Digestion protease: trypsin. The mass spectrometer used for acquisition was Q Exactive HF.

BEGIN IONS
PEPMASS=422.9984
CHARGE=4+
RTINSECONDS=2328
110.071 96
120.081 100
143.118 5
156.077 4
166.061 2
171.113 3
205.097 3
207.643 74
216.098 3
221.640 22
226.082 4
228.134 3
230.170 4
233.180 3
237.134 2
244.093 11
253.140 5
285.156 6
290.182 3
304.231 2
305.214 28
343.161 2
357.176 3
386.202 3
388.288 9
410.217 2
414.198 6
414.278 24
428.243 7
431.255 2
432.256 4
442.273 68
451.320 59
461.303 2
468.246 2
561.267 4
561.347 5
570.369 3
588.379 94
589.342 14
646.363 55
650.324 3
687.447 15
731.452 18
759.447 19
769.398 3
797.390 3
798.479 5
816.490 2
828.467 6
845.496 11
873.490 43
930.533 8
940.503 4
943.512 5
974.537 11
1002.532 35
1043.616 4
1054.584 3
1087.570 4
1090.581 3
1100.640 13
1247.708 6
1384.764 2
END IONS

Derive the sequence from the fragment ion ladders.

A neutral mass of 1687.964 Da follows from the precursor at m/z 422.9984 with charge 4+.

Reading the y ions from the C-terminus, with water plus a proton (19.018) as the start:
y1 451.320: +432.302 = K(+304.21)
y2 588.379: +137.059 = H
y3 687.447: +99.068 = V
y4 816.490: +129.043 = E
y5 930.533: +114.043 = N
y6 1043.616: +113.083 = L/I
y7 1100.640: +57.024 = G
y8 1247.708: +147.068 = F
From the last y ion up to MH+: 441.26 = H with the terminal +304.21

b ions read from the N-terminal end; the starting point is a proton (1.007):
b1 442.273: +441.266 = H with the terminal +304.21
b2 589.342: +147.069 = F
b3 646.363: +57.021 = G
b4 759.447: +113.084 = L/I
b5 873.490: +114.043 = N
b6 1002.532: +129.042 = E
Last b -> MH+ - H2O (whole peptide): 668.43 = an unread stretch

Match: (+304.21)-HFGLNEVHK(+304.21), calculated mass 1687.966 Da. These steps cannot tell L from I.

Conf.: almost certain
Ions assigned:
* 110.07 = immonium H
* 120.08 = immonium F
* 143.12 = int GL-CO
* 171.11 = int GL
* 205.10 = int FG
* 216.10 = int NE-CO
* 221.64 = b1++
* 226.08 = int NE-H2O
* 228.13 = int LN
* 237.13 = int VH
* 244.09 = int NE
* 285.16 = int GLN
* 305.21 = cleaved tag
* 343.16 = int NEV
* 357.18 = int LNE
* 414.20 = int GLNE
* 414.28 = a1
* 428.24 = b5-H2O++
* 442.27 = b1
* 451.32 = y1
* 561.35 = a2
* 570.37 = y2-H2O
* 588.38 = y2
* 589.34 = b2
* 646.36 = b3
* 687.45 = y3
* 731.45 = a4
* 759.45 = b4
* 798.48 = y4-H2O
* 816.49 = y4
* 845.50 = a5
* 873.49 = b5
* 930.53 = y5
* 974.54 = a6
* 1002.53 = b6
* 1043.62 = y6
* 1100.64 = y7
* 1247.71 = y8